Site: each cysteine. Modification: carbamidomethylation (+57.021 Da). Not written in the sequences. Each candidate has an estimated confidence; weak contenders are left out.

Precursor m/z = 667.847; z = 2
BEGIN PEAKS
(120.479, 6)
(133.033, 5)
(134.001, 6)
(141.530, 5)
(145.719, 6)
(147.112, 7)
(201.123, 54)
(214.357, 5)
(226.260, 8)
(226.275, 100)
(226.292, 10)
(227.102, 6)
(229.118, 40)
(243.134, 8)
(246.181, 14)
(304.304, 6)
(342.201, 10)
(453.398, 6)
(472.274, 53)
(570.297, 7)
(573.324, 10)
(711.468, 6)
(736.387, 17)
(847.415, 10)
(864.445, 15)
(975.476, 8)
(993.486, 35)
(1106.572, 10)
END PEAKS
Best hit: DLIEQYTPEVK
Confidence: secure
Competing matches: nothing close
Source protein: ATP synthase subunit alpha, chloroplastic (atpA, P26526) | Stretches of unproven order: D1-L2, P8-E9
Ions assigned:
BEGIN PEAKS
(120.479, 6) <none>
(133.033, 5) <none>
(134.001, 6) <none>
(141.530, 5) <none>
(145.719, 6) <none>
(147.112, 7) <y1>
(201.123, 54) <a2>
(214.357, 5) <none>
(226.260, 8) <none>
(226.275, 100) <none>
(226.292, 10) <none>
(227.102, 6) <int. PE>
(229.118, 40) <b2>
(243.134, 8) <int. IE>
(246.181, 14) <y2>
(304.304, 6) <none>
(342.201, 10) <b3>
(453.398, 6) <none>
(472.274, 53) <y4>
(570.297, 7) <none>
(573.324, 10) <y5>
(711.468, 6) <none>
(736.387, 17) <y6>
(847.415, 10) <y7-17>
(864.445, 15) <y7>
(975.476, 8) <y8-18>
(993.486, 35) <y8>
(1106.572, 10) <y9>
END PEAKS

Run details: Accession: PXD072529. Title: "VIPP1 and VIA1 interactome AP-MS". The study covers Synechocystis sp. PCC 6803 and Chlamydomonas reinhardtii. Experimental condition: extract: co-immunoprecipitation eluate, in-gel trypsin digest. The enzyme used for digestion was trypsin. The data were collected using HCD fragmentation.